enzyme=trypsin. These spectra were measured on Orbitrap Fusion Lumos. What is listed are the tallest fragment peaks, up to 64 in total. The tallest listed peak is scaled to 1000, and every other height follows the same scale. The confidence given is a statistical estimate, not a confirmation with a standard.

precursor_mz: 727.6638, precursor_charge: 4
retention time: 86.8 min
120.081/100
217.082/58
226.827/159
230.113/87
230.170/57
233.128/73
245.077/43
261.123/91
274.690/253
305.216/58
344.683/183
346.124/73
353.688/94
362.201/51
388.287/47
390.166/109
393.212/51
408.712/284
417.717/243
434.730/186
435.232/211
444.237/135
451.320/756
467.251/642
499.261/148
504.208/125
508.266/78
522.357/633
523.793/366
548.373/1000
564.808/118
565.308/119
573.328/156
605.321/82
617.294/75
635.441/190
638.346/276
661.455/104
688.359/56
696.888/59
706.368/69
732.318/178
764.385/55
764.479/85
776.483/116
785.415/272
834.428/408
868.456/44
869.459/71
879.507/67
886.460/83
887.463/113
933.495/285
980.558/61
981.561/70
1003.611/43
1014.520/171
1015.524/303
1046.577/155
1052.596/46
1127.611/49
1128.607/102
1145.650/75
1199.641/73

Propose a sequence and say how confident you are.
[+304.2071]-EGGGTQVLVLTGVPYENLDLPK[+304.2071]
Est. probability: 99%

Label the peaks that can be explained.
274.69 = y2 2+, 305.22 = tag ion, 390.17 = internal-PYE, 451.32 = y1, 504.21 = internal-PYEN, 548.37 = y2, 605.32 = b4, 617.29 = internal-PYENL, 661.46 = y3, 688.36 = b5-H2O, 696.89 = y9 2+, 706.37 = b5, 732.32 = internal-PYENLD, 776.48 = y4, 834.43 = b6, 933.50 = b7, 1003.61 = y6, 1046.58 = b8, 1145.65 = b9
Another precursor seems to contribute: [+304.2071]-EGFFTQLATDELAK[+304.2071] (3+), giving 522.36 = y2, 635.44 = y3, 638.35 = b3, 764.48 = y4, 785.42 = b4, 879.51 = y5, 886.46 = b5, 980.56 = y6, 1014.52 = b6, 1127.61 = b7